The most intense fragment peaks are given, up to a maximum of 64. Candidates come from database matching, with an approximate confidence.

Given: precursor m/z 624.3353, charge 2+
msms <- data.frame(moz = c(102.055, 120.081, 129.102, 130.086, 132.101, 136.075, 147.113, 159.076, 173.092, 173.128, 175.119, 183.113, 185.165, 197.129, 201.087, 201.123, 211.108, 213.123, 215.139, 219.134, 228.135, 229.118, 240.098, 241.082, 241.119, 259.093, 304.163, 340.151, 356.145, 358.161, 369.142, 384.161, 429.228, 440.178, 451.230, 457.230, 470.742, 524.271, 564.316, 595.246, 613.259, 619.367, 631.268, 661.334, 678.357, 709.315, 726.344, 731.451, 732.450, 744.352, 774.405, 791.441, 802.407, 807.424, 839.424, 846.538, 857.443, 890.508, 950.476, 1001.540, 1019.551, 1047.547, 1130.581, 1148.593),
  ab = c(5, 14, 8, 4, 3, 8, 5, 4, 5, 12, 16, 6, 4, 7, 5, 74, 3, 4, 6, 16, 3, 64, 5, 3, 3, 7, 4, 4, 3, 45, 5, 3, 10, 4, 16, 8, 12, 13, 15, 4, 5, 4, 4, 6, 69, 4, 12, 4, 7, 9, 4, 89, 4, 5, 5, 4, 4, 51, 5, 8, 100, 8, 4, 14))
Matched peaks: 102.055 (imm. E), 120.081 (imm. F), 175.119 (y1+), 201.123 (a2+), 211.108 (b2-H2O+), 228.135 (int(IN)), 229.118 (b2+), 241.082 (int(EE-H2O)), 259.093 (int(EE)), 304.163 (y2+), 340.151 (b3-H2O+), 358.161 (b3+), 451.230 (y3+), 457.230 (b4+), 564.316 (y4+), 661.334 (y5-NH3+), 678.357 (y5+), 791.441 (y6+), 890.508 (y7+), 1001.540 (y8-H2O+), 1019.551 (y8+), 1130.581 (y9-H2O+), 1148.593 (y9+)
Peptide matches: {"VEEVINLFER": "99%"}
Precursor error: +0.2 ppm | Intensity explained: 72% | Organism: Pisum sativum | Neutral mass: 1246.656 Da

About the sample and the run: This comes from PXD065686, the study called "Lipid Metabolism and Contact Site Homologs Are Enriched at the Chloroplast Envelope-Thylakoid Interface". Sample source (organism): Lathyrus oleraceus. Digested with trypsin. The data come from Orbitrap Eclipse.